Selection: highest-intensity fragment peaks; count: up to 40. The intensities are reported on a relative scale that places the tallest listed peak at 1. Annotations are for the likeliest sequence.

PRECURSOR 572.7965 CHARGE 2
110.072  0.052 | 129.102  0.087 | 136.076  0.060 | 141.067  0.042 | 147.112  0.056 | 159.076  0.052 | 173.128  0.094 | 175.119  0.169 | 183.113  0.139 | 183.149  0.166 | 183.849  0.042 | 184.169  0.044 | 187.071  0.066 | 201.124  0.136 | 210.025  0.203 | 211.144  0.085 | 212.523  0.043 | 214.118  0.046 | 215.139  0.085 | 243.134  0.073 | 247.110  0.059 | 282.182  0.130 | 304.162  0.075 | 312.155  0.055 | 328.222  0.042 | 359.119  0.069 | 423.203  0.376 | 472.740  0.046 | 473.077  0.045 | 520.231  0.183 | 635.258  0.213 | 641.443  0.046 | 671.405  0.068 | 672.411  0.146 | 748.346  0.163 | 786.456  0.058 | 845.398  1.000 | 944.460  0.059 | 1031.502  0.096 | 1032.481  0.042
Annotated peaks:
* 175.119 = y1 +R
* 304.162 = y2 +E
* 520.231 = y4 +SE
* 635.258 = y5 +D
* 748.346 = y6 +L
* 845.398 = y7 +P
* 423.203 = y7++
* 944.460 = y8 +V
* 472.740 = y8++
* 1031.502 = y9 +S
* 201.124 = b2 +IS
* 183.113 = b2-H2O
* 282.182 = b3-H2O
* 173.128 = a2
* 183.149 = int PL-CO
* 211.144 = int PL
Possible peptides:
1) ISVPLDSEER (near certain, 99%)
Formula: C48H81N13O19
Monoisotopic mass: 1143.5772 Da
Backbone bonds with an ion: 8 of 9
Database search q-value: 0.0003
Source protein: Semaphorin 4B (Sema4b, F1LSV0)
Position in protein: 166-175
Taxon: Rattus norvegicus
Precursor neutral mass: 1143.578 Da
Order taken from the database: S7-E8

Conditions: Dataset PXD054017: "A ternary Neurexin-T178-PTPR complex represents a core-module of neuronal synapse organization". The study covers Mus musculus and Rattus norvegicus. The protease used was trypsin.